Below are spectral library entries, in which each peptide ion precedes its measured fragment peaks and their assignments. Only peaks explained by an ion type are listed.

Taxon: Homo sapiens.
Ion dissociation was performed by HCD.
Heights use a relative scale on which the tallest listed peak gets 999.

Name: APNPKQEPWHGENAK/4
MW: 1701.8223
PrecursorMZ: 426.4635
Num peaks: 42
110.072 505 Imm-H
129.102 999 y1-H2O
130.086 215 y1-NH3
141.102 229 a2
147.113 252 y1
159.091 144 Imm-W
169.097 98 b2
184.108 309 internal PN-CO
212.103 867 internal PN
218.150 105 y2
226.155 399 internal PK
230.113 64 internal QE-CO
240.097 58 internal QE-H2O
256.144 76 internal PW-CO
258.108 76 internal QE
284.139 86 internal PW
328.162 262 y6^2
332.192 123 y3
354.213 117 internal PKQ
408.703 210 y14^4
408.955 124 y14^4 isotope
421.198 95 y7^2
469.727 284 y8^2
474.237 472 y12^3
483.259 102 internal PKQE
512.251 149 y13^3
518.258 513 y5
525.244 131 y9-H2O^2
544.601 128 y14^3
589.272 124 y10-H2O^2
589.767 204 y10-NH3^2
598.278 80 y10^2
655.316 359 y6
662.325 137 y11^2
710.852 369 y12^2
711.353 373 y12^2 isotope
841.393 66 y7
938.448 291 y8
1050.471 50 y9-NH3
1067.488 59 y9
1178.528 68 y10-NH3
1195.546 54 y10
Probability: 0.99

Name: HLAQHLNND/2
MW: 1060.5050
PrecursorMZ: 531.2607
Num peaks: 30
110.072 999 Imm-H
223.155 401 a2
228.135 37 internal LN
229.094 56 internal NN
230.078 19 y2-H2O
231.062 41 y2-NH3
248.088 66 y2
251.150 437 b2
294.156 239 b5^2
304.177 60 b3-H2O
322.189 25 b3
337.162 92 internal AQH
345.105 63 y3-NH3
350.698 66 b6^2
362.131 31 y3
407.720 129 b7^2
422.254 52 a4
450.246 182 b4
464.740 29 b8^2
522.748 100 precursor-NH3^2
559.311 70 a5
587.306 169 b5
595.247 66 y5-NH3
612.274 27 y5
672.396 30 a6
700.390 26 b6
794.341 63 y7-NH3
811.367 61 y7
907.430 35 y8-NH3
924.458 29 y8
Probability: 0.99